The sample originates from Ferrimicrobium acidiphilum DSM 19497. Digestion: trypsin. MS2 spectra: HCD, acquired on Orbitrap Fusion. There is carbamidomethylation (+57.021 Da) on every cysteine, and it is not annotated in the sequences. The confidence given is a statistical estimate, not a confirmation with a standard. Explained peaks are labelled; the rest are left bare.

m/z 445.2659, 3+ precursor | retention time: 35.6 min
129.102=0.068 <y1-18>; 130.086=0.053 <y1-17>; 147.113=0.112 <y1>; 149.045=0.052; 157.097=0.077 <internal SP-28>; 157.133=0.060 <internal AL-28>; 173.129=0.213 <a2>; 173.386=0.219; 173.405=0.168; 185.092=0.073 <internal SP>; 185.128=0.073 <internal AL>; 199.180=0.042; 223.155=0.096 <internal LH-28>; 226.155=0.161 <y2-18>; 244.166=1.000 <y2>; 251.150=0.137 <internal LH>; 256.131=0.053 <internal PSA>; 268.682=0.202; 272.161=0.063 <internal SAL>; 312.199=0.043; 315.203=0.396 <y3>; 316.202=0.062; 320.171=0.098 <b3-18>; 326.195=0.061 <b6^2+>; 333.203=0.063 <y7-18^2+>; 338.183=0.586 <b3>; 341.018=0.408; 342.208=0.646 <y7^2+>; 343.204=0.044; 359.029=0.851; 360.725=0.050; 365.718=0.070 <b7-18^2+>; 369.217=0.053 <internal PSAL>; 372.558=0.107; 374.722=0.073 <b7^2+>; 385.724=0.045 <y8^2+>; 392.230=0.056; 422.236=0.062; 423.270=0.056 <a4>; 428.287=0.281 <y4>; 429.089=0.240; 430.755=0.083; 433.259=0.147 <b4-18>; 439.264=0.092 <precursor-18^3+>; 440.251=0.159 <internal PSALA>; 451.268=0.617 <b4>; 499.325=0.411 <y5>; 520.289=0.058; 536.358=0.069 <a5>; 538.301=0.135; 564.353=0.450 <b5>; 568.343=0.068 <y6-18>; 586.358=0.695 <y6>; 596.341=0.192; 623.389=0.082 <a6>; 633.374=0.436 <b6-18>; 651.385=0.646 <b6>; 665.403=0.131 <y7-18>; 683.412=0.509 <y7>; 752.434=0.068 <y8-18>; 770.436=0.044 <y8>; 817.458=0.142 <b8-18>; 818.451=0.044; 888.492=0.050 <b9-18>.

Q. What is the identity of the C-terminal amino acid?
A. K = lysine.

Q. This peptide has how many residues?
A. Number of residues: 13.

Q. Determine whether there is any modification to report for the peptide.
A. No, nothing to report.

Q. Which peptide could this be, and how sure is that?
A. SLHILSPSALAPK (confidence 0.99)

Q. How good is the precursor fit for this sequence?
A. Theoretical m/z 445.2661; mass error -0.5 ppm.

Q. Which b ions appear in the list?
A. b3, b4, b5, b6 and b7.